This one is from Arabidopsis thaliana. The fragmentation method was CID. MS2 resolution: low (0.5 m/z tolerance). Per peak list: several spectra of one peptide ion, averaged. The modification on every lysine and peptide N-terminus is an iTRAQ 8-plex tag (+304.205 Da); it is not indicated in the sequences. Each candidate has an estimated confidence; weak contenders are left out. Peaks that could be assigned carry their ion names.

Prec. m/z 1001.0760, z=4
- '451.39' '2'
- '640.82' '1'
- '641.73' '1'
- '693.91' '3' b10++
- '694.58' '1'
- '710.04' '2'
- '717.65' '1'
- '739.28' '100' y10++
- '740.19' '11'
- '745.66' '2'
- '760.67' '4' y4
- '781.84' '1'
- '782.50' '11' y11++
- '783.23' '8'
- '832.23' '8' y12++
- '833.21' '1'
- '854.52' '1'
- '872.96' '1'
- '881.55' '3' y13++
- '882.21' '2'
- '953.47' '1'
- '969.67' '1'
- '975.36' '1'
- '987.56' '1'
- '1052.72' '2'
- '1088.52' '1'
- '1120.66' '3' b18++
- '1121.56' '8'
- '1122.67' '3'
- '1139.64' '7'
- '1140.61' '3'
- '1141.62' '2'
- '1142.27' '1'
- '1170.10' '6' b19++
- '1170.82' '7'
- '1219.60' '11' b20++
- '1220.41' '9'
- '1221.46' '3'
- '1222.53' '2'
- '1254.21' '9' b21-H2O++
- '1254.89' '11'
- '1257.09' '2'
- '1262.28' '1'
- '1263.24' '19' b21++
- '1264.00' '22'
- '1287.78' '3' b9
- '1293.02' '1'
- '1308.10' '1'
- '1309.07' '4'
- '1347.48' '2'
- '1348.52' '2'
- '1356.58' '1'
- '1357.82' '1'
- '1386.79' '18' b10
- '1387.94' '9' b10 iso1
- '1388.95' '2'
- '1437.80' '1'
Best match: IVNTLNEAQVPSQDVVEVVVSPPYVFLPLVK
Confidence: 90%
Modifications: only the fixed ones
Formula: C172[13C]14H302N42[15N]2O52
Monoisotopic mass: 4000.2750 Da
Intensity explained: 59%
Bonds covered: 7 of 30
Species: Arabidopsis thaliana
Residues the ladder does not order: I1-Q9, P11-V18, P22-L27, P28-K31